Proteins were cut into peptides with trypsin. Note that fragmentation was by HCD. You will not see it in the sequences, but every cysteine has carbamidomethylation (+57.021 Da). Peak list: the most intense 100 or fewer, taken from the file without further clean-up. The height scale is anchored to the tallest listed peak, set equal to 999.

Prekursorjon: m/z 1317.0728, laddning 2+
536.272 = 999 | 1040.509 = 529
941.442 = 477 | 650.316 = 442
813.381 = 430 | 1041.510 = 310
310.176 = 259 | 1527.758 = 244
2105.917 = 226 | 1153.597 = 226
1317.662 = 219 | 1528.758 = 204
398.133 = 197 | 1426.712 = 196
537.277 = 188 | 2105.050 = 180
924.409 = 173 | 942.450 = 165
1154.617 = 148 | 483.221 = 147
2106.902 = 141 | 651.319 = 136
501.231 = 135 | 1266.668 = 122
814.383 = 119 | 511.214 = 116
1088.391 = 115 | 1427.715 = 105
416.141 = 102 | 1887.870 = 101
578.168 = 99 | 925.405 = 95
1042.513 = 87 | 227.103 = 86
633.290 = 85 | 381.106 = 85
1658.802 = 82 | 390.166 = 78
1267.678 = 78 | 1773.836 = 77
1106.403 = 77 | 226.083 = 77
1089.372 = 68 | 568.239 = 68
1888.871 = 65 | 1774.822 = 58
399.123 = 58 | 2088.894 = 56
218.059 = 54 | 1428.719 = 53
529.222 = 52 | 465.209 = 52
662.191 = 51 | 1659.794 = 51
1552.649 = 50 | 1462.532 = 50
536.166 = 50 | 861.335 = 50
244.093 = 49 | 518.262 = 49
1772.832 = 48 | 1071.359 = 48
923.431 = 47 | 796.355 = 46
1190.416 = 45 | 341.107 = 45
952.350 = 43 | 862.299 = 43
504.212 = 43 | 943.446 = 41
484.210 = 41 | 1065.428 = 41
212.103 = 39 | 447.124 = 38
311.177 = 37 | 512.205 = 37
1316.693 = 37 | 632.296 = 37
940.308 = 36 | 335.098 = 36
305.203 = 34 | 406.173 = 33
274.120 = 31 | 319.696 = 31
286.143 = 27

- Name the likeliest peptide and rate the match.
  1) ENDGIGCDNMTCLIVQYNPEYK | 99%

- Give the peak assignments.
  int NP: 212.10
int GC: 218.06
b2-H2O: 226.08
int PE: 227.10
b2: 244.09
int DGI: 286.14
y2: 310.18
y2 M+1: 311.18
b3-H2O: 341.11
int PEY: 390.17
b4-H2O: 398.13
b4-NH3: 399.12
int QYN: 406.17
b4: 416.14
a5: 501.23
int YNPE: 504.21
b5-H2O: 511.21
b5-NH3: 512.21
y4-H2O: 518.26
b5: 529.22
y4: 536.27
y4 M+1: 537.28
b6-H2O: 568.24
y5-H2O: 632.30
y5-NH3: 633.29
y5: 650.32
y5 M+1: 651.32
y6-NH3: 796.36
y6: 813.38
y6 M+1: 814.38
y7-H2O: 923.43
y7-NH3: 924.41
y7-NH3 M+1: 925.41
y7: 941.44
y7 M+1: 942.45
y7 M+2: 943.45
y8: 1040.51
y8 M+1: 1041.51
y8 M+2: 1042.51
b10-H2O: 1088.39
b10-NH3: 1089.37
b10: 1106.40
y9: 1153.60
b11-NH3: 1190.42
y10: 1266.67
y10 M+1: 1267.68
y11: 1426.71
y11 M+1: 1427.72
y11 M+2: 1428.72
b13-H2O: 1462.53
y12: 1527.76
y12 M+1: 1528.76
y13: 1658.80
y13 M+1: 1659.79
y14: 1772.83
y14 M+1: 1773.84
y15: 1887.87
y15 M+1: 1888.87

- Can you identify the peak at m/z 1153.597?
  m/z 1153.597 = y9; the last 9 residues (IVQYNPEYK), charge 1+.

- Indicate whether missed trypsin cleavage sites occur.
  None.

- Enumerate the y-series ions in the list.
  y2, y4, y5, y6, y7, y8, y9, y10, y11, y12, y13, y14 and y15.

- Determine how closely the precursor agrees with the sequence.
  The theoretical m/z is 1317.0695, which gives an error of +2.5 ppm.